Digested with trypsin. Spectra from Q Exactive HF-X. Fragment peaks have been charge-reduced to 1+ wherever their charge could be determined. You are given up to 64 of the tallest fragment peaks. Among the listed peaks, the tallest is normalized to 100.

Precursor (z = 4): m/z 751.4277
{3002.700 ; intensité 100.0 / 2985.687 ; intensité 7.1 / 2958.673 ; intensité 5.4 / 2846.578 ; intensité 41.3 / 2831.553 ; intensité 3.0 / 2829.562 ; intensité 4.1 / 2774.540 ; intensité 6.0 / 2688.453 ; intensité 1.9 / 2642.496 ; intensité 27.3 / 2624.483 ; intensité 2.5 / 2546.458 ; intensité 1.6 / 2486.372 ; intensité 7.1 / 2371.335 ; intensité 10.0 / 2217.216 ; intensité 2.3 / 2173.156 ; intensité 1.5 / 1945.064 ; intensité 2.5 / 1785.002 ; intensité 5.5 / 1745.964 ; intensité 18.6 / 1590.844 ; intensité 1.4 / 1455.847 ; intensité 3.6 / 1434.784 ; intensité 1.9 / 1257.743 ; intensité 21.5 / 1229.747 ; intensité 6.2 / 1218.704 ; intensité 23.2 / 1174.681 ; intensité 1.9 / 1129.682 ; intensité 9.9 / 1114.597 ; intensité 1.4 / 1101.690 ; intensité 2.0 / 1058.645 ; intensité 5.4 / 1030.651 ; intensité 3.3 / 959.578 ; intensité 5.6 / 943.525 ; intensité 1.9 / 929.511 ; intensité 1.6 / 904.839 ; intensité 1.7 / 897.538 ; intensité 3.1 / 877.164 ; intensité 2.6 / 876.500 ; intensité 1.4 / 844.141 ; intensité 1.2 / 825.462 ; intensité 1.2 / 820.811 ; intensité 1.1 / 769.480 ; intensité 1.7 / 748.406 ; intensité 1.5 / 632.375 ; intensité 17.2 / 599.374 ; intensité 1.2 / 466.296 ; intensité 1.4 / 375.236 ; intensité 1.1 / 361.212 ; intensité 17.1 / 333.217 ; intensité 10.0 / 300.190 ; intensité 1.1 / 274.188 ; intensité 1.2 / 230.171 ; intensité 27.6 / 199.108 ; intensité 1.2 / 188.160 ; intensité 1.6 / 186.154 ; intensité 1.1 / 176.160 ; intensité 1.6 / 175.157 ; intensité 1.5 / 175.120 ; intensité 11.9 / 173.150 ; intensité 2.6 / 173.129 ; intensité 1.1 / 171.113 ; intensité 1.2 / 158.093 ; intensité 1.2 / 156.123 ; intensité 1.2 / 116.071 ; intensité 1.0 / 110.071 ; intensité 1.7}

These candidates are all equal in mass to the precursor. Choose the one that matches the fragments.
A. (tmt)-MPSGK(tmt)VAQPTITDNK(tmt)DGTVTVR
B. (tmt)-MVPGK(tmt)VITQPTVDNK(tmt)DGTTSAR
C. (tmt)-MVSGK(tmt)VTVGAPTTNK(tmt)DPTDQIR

A, namely (tmt)-MPSGK(tmt)VAQPTITDNK(tmt)DGTVTVR.

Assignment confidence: 99%
Fragment annotation: y1-17 at 158.093; int VA at 171.113; y1 at 175.120; int PT at 199.108; tag ion at 230.171; y2 at 274.188; int VTV at 300.190; a1 at 333.217; b1 at 361.212; y3 at 375.236; int PSGK(tmt) at 599.374; y6 at 632.375; int PSGK(tmt)VA at 769.480; b5 at 959.578; a6 at 1030.651; b6 at 1058.645; a7 at 1101.690; b7 at 1129.682; y9 at 1218.704; a8 at 1229.747; b8 at 1257.743; y11 at 1434.784; b10 at 1455.847; y14 at 1745.964; b13 at 1785.002; y16 at 1945.064; b16 at 2371.335; y21-18 at 2624.483; y21 at 2642.496; precursor at 3002.700